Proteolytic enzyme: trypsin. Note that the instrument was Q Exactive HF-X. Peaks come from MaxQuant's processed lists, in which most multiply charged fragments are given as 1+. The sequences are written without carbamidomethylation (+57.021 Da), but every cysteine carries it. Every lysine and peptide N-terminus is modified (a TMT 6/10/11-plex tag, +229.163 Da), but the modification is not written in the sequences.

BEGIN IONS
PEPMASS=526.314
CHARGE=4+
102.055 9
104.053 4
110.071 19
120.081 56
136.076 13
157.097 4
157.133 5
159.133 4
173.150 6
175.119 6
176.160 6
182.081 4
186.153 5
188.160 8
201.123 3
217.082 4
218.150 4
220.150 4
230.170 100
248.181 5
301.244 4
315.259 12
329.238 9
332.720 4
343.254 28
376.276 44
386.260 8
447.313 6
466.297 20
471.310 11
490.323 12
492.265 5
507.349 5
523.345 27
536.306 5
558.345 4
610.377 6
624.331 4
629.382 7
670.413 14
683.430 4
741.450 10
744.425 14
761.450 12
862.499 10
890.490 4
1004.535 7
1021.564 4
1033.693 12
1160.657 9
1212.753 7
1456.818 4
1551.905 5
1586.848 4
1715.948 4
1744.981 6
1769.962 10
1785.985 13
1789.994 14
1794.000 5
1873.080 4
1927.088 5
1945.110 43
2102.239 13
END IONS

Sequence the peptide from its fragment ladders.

For precursor m/z 526.314 and charge 4+: neutral mass 2101.227 Da.

y ladder (C-terminus first), start = water + proton (19.018):
y1 376.276: +357.258 = K(+229.16)
y2 523.345: +147.069 = F
y3 670.413: +147.068 = F
y4 741.450: +71.037 = A
y ion 1212.753: +471.303 = perhaps K(+229.16) + N (order unknown)
y ion 1456.818: +244.065 = perhaps D + E (order unknown)
Step from the final y ion to the whole peptide (MH+): 645.42 = a gap, left open

b ions in order from the N-terminus, measured from a proton (1.007):
b1 343.254: +342.247 = L/I with the terminal +229.16
b2 490.323: +147.069 = F
b4 761.450: +271.127 = perhaps D + R (order unknown)
b5 890.490: +129.040 = E
b ion 1004.535: +114.045 = a gap consistent with N, or G + G

Given the precursor mass, the b ion at 490.323 and the y ion at 1456.818 break bonds that are 156.10 apart: R
Given the precursor mass, the b ion at 761.450 and the y ion at 1456.818 break bonds that are 115.03 apart: D
Given the precursor mass, the b ion at 1004.535 and the y ion at 741.450 break bonds that are 357.26 apart: K(+229.16)

Sequence with mass gaps: LFRDE{114.045}KAFFK. Mass does not tell L from I, so L stands for either.

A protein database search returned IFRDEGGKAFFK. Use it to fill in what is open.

Gap 114.045 -> GG (114.043)
Calculated mass 2101.229 Da; observed 2101.227 Da.

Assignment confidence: near certain
Matched peaks: 376.276 [y1], 523.345 [y2], 670.413 [y3], 741.450 [y4], 1212.753 [y7], 1456.818 [y9], 343.254 [b1], 490.323 [b2], 761.450 [b4], 890.490 [b5], 1004.535 [b7], 744.425 [b4-NH3], 315.259 [a1], 862.499 [a5], 2102.239 [parent], 102.055 [Imm-E], 120.081 [Imm-F], 230.170 [intact tag]